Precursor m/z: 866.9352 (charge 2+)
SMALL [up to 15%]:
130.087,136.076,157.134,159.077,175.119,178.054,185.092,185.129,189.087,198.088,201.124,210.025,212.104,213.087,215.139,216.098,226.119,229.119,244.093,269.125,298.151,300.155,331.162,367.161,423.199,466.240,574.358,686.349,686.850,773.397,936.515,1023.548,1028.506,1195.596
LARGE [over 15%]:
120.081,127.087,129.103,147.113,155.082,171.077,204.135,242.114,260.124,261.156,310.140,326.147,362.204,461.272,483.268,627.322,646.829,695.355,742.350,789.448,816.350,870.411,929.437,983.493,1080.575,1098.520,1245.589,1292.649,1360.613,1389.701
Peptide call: AGTGGPPDGSFTNLVTGGK [confident, 99%]
Formula: C74H117N21O27 | Calculated mass: 1731.8428 Da | Intensity explained: 57% | Observed mass: 1731.856 Da
Assignments: 120.081 [immonium F] | 127.087 [internal GP-CO] | 129.103 [y1-H2O] | 130.087 [y1-NH3] | 147.113 [y1] | 155.082 [internal GP] | 159.077 [internal GT] | 185.092 [internal PD-CO] | 198.088 [internal TN-H2O] | 201.124 [internal VT] | 204.135 [y2] | 212.104 [b3-H2O] | 213.087 [internal PD] | 216.098 [internal TN] | 261.156 [y3] | 269.125 [b4-H2O] | 310.140 [internal PPD] | 326.147 [b5-H2O] | 362.204 [y4] | 367.161 [internal GPPD] | 423.199 [b6-H2O] | 461.272 [y5] | 574.358 [y6] | 646.829 [y13++] | 686.349 [y14-H2O++] | 686.850 [y14-H2O++ 13C] | 695.355 [y14++] | 789.448 [y8] | 936.515 [y9] | 1023.548 [y10] | 1080.575 [y11] | 1195.596 [y12] | 1292.649 [y13] | 1389.701 [y14]

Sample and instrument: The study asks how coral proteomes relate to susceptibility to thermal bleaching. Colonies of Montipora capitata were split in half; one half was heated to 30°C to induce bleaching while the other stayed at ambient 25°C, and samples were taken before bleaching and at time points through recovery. Proteins were cut into peptides with trypsin. Spectra were acquired by HCD fragmentation; the instrument was Q Exactive.